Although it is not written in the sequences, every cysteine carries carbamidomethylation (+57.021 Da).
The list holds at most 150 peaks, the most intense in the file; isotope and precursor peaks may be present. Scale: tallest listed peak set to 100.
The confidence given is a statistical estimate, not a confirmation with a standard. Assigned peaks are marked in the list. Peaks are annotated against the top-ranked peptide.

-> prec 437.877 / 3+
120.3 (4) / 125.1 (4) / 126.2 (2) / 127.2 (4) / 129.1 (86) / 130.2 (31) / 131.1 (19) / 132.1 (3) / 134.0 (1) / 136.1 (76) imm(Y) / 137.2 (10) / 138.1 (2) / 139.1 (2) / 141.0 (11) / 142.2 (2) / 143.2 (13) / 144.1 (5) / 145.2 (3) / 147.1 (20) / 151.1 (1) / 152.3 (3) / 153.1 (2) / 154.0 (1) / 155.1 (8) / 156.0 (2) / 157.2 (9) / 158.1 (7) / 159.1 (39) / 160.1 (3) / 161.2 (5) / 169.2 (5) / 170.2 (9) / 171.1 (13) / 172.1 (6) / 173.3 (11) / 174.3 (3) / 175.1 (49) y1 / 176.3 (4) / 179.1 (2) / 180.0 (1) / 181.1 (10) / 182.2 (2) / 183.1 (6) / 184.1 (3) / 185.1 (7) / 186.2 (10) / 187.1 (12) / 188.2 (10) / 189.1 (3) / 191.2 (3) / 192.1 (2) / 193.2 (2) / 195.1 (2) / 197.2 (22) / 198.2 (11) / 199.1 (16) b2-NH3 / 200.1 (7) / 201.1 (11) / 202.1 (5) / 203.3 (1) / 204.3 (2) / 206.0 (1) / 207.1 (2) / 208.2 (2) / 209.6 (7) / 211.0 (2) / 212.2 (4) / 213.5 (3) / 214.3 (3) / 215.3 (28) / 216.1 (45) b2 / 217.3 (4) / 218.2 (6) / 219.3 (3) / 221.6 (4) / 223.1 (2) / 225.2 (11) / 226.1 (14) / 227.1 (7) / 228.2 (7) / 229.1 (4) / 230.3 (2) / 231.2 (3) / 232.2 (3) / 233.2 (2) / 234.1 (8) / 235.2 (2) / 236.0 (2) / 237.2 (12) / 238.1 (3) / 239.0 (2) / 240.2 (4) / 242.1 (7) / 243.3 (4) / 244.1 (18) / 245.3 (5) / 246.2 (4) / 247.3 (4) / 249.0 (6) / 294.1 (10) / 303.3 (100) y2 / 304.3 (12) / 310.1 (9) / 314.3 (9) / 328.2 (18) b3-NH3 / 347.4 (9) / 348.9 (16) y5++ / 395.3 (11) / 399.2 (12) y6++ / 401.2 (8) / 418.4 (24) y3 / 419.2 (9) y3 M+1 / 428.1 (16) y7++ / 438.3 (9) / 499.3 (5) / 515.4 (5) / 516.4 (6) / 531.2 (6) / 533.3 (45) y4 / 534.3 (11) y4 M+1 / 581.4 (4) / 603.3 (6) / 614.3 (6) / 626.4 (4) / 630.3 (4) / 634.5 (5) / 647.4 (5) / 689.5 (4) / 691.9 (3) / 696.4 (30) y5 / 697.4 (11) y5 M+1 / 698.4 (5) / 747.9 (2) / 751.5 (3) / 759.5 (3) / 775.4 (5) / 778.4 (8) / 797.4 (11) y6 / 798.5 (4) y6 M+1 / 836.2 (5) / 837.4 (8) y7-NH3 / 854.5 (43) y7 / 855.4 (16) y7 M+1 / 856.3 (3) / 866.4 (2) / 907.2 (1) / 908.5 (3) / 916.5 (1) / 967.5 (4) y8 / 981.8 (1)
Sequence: TNEIGTYDDKR
Certainty: confident, 99%
Elemental formula: C54H86N16O22
Matched intensity: 39%
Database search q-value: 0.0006
Observed mass: 1310.609 Da
Order not shown by the fragments: T1-N2

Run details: Organism(s): Flavobacterium sp. 316. Conditions of this sample: strain: DSM2064 (UW101); treatment: phosphate deplete; dose: 50 µM KH2PO4; medium: Minimal A medium with glucose. Protein digestion was performed with trypsin. The instrument used was Orbitrap Fusion ETD. MS2 resolution: low (0.5 m/z tolerance).